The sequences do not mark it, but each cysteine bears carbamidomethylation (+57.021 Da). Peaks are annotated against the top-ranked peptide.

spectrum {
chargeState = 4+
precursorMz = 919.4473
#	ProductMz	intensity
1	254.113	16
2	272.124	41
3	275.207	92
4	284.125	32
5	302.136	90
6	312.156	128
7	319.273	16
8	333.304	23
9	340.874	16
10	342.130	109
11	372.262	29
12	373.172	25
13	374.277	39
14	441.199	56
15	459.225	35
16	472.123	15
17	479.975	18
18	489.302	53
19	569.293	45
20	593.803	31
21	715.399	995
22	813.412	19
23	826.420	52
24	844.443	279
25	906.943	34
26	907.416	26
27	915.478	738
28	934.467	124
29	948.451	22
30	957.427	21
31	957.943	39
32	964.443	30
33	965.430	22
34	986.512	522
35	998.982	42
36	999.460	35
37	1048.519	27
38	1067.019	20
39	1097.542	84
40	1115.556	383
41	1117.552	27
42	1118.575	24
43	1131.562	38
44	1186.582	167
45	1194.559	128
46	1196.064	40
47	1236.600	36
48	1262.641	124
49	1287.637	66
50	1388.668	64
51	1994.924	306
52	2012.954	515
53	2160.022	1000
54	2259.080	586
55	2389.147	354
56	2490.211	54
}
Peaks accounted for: 254.113 [int. AEA-18], 272.124 [int. AEA], 275.207 [y2], 284.125 [int. ETA-18], 302.136 [int. ETA], 342.130 [int. PED], 373.172 [int. TAEA], 374.277 [y3], 441.199 [int. PEDV], 489.302 [y4], 569.293 [int. PEDVK], 593.803 [y11^2+], 715.399 [y6], 826.420 [y7-18], 844.443 [y7], 915.478 [y8], 948.451 [b17-18^2+], 964.443 [b8], 986.512 [y9], 1097.542 [y10-18], 1115.556 [y10], 1186.582 [y11], 1194.559 [b21^2+], 1287.637 [y12], 1388.668 [b12], 1994.924 [b18-18], 2012.954 [b18], 2160.022 [b19], 2259.080 [b20]
What it could be:
#1 VSCTCTRVPVLDGHTETVFVETAEAAEPEDVKK: very strong
Modified residues: only the fixed ones | Elemental formula: C156H252N42O56S2 | Intensity explained: 83% | Bonds covered: 15 of 32 | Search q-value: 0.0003 | Order not shown by the fragments: V1-V8, P9-D12, G13-V18, P28-E29

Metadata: Taxon: Nitrososphaera viennensis EN76. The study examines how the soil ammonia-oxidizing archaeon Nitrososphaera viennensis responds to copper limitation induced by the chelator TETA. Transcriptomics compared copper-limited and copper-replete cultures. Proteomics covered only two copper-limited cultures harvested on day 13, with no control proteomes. Sample details: strain: EN76; material: cells; treatment: copper limitation (TETA chelator); time: 13 days; extract: TRIzol protein extract. The protease here was trypsin. The instrument in this experiment was Q Exactive Plus. Peaks come from MaxQuant's processed lists, in which most multiply charged fragments are given as 1+.